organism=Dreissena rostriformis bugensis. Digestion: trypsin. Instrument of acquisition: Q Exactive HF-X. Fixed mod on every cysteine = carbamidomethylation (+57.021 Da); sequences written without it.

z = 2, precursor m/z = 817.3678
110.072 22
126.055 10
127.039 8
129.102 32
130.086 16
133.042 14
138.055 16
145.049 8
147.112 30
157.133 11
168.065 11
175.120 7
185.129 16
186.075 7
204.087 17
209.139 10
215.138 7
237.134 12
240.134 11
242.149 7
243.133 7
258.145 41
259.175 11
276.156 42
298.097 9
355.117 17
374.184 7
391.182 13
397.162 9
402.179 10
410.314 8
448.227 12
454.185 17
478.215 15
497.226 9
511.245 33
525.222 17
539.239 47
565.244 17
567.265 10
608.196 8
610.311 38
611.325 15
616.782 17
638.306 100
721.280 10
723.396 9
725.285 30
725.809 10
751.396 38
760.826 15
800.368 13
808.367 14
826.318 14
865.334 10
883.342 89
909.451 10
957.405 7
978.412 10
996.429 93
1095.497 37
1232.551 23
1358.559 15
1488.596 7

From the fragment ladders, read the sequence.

The precursor appears at m/z 817.3678 with charge 2+; its neutral mass is 1632.721 Da.

y ladder from the C-terminus, baseline water + proton = 19.018:
y1 147.112: +128.094 = K
y2 276.156: +129.044 = E
y3 391.182: +115.026 = D
y4 478.215: +87.033 = S
y5 565.244: +87.029 = S
y6 725.285: +160.041 = C(+57.02)
y7 826.318: +101.033 = T
y8 883.342: +57.024 = G
y9 996.429: +113.087 = L/I
y10 1095.497: +99.068 = V
y11 1232.551: +137.054 = H
Last y ion to MH+: 401.18 = unidentified residues

From the N-terminus, the b series, with one proton (1.007) as its origin:
b2 185.129: +184.122 = a gap that may be A + L/I (this step gives no order)
b3 242.149: +57.020 = G
b4 402.179: +160.030 = C(+57.02)
b5 539.239: +137.060 = H
b6 638.306: +99.067 = V
b7 751.396: +113.090 = L/I
b9 909.451: +158.055 = a gap that may be A + S, or G + T (this step gives no order)
b ion 1358.559: +449.108 = unidentified residues
Subtracting water and the last b ion from MH+: 257.16 = a gap that may be R + T (this step gives no order)

What the steps support is <gap 184.122>GCHVLGTCSSDEK; they leave the rest open. I and L are not distinguished.

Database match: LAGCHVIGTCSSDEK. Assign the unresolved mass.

184.122 = LA (calculated 184.121)
Whole peptide: calculated 1632.724 Da, measured 1632.721.

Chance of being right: 0.99
Peak annotations: y1 at 147.112, y2 at 276.156, y3 at 391.182, y4 at 478.215, y5 at 565.244, y6 at 725.285, y7 at 826.318, y8 at 883.342, y9 at 996.429, y10 at 1095.497, y11 at 1232.551, y11++ at 616.782, y14++ at 760.826, b2 at 185.129, b3 at 242.149, b4 at 402.179, b5 at 539.239, b6 at 638.306, b7 at 751.396, b9 at 909.451, b13 at 1358.559, y1-H2O at 129.102, y1-NH3 at 130.086, y2-H2O at 258.145, y8-H2O at 865.334, y9-H2O at 978.412, a2 at 157.133, a4 at 374.184, a5 at 511.245, a6 at 610.311, a7 at 723.396, parent-H2O++ at 808.367, int(HV-CO) at 209.139, int(HV) at 237.134, int(CH) at 298.097, int(GCH) at 355.117, int(CHV) at 397.162, int(GCHV) at 454.185, imm H at 110.072, imm C(cam) at 133.042